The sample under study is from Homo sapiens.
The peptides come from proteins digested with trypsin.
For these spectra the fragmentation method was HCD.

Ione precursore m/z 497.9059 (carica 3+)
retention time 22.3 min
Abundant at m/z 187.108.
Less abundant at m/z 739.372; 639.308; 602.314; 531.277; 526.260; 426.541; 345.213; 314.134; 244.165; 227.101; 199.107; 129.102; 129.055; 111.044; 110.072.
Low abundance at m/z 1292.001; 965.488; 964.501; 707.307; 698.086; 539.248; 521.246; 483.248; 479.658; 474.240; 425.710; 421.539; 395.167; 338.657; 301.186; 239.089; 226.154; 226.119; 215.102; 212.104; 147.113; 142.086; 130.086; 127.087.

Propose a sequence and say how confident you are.
DVPESPQHAADTPK (99%)

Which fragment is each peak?
m/z 187.108: a2+
m/z 526.260: y10++
m/z 426.541: y12+++
m/z 244.165: y2+
m/z 227.101: internal PE
m/z 602.314: y6+
m/z 199.107: internal TP
m/z 739.372: y7+
m/z 531.277: y5+
m/z 345.213: y3+
m/z 129.102: y1-H2O+
m/z 639.308: y12++
m/z 314.134: internal PES
m/z 110.072: immonium H
m/z 147.113: y1+
m/z 539.248: internal PESPQ
m/z 215.102: b2+
m/z 425.710: y8-NH3++
m/z 395.167: internal HAAD
m/z 130.086: y1-NH3+
m/z 226.119: internal PQ
m/z 226.154: y2-H2O+